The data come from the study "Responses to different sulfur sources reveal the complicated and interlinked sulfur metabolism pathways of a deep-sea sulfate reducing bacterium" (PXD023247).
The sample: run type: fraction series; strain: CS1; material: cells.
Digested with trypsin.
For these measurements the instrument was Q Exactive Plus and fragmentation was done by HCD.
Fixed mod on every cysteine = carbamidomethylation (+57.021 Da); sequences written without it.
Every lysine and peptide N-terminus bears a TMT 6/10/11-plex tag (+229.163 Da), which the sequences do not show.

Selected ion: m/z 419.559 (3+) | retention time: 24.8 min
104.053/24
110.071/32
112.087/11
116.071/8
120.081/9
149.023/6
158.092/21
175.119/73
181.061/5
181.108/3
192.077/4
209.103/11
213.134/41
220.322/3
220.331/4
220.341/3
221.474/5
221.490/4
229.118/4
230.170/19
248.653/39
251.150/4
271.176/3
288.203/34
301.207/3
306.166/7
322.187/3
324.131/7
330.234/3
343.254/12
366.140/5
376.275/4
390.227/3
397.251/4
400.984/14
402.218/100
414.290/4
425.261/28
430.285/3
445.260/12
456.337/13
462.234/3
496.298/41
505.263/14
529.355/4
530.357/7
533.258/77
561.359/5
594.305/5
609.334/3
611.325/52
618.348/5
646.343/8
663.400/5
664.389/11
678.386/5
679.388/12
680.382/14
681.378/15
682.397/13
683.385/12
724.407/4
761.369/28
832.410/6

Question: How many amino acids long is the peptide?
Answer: The peptide has 9 residues.

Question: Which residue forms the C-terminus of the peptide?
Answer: Arginine (R).

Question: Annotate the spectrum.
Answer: 175.119 (y1); 288.203 (y2); 425.261 (y3); 213.134 (y3^2); 496.298 (y4); 248.653 (y4^2); 611.325 (y5); 306.166 (y5^2); 724.407 (y6); 402.218 (b2); 533.258 (b3); 646.343 (b4); 761.369 (b5); 832.410 (b6); 158.092 (y1-NH3); 271.176 (y2-NH3); 594.305 (y5-NH3); 505.263 (a3); 618.348 (a4); 181.108 (internal AH-CO); 209.103 (internal AH); 229.118 (internal LD); 251.150 (internal HL); 322.187 (internal AHL); 324.131 (internal DAH); 104.053 (imm(M)); 110.071 (imm(H)); 112.087 (imm(R-NH3)); 230.170 (tag ion)

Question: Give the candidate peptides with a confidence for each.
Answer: GDMLDAHLR
How sure: 99%

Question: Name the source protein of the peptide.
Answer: Phosphoenolpyruvate synthase (DQK91_21265, A0A6P1ZC08), residues 788 to 796 (other genes whose proteins hold it: 1).

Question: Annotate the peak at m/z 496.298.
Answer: The m/z 496.298 peak is y4, meaning the last 4 residues (AHLR), charge 1+.